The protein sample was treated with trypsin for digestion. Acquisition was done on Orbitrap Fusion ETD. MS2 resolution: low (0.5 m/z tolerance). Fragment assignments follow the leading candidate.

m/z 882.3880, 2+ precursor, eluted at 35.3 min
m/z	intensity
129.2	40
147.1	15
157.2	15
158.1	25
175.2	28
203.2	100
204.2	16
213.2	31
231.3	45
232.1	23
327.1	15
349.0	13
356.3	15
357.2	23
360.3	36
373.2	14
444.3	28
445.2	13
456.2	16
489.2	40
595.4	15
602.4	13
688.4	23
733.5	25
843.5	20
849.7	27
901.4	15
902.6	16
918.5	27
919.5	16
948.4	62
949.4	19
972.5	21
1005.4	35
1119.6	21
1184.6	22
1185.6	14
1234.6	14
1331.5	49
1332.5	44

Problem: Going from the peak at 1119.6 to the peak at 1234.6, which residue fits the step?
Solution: The residue mass of aspartate (D) is 115.0, which matches the gap of 115.0.

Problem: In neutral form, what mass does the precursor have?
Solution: Result 1762.761 Da; calc: (m/z − 1.00728) × 2.

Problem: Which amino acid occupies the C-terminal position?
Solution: R, that is, arginine.

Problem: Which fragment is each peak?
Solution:
175.2,y1
360.3,y3
489.2,y4
602.4,y5
733.5,y6
918.5,y8
1005.4,y9
1119.6,y10
1234.6,y11
1331.5,y12
157.2,y1-H2O
158.1,y1-NH3
843.5,y7-H2O
901.4,y8-NH3
919.5,y8 iso1
1332.5,y12 iso1

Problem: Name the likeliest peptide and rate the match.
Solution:
1. M(+15.99)VADPDNSGQMIEQGR: 99%

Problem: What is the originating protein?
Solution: Protozoan/cyanobacterial globin family protein (BB050_03887, A0A444VTP0, Flavobacterium anhuiense), residues 45 to 60.

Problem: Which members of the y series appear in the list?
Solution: y1, y3, y4, y5, y6, y8, y9, y10, y11 and y12.